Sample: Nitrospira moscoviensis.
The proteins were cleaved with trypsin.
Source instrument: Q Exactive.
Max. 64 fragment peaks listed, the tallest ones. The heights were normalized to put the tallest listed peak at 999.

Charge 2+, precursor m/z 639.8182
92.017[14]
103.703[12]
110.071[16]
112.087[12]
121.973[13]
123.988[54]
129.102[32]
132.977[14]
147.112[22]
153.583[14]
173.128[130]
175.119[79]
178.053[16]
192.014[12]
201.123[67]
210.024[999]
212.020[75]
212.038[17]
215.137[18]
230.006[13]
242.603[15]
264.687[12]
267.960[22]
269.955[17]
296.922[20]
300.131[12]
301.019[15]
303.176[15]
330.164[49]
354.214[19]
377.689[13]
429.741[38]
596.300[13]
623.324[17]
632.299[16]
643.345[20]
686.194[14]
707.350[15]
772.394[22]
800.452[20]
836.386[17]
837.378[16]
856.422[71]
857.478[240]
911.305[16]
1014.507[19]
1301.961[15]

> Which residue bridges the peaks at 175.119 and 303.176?
The spacing comes out at 128.057. That corresponds to glutamine (Q), residue mass 128.059.

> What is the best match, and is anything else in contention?
SIEIEKEM[Oxidation]QR (prob. 0.99)

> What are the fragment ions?
112.09 -> Imm-R-NH3, 173.13 -> a2+, 175.12 -> y1+, 201.12 -> b2+, 303.18 -> y2+, 330.16 -> b3+, 596.30 -> y9++, 643.35 -> y5-CH4SO+, 707.35 -> y5+, 772.39 -> y6-CH4SO+, 836.39 -> y6+

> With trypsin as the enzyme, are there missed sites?
1 found, after K6.

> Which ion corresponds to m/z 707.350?
The peak at m/z 707.350 belongs to y5+, i.e. the last 5 residues (KEMQR), charge 1+.

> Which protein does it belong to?
Cation efflux system protein CzcA (czcA, A0A0K2GDU9), residues 584 to 593.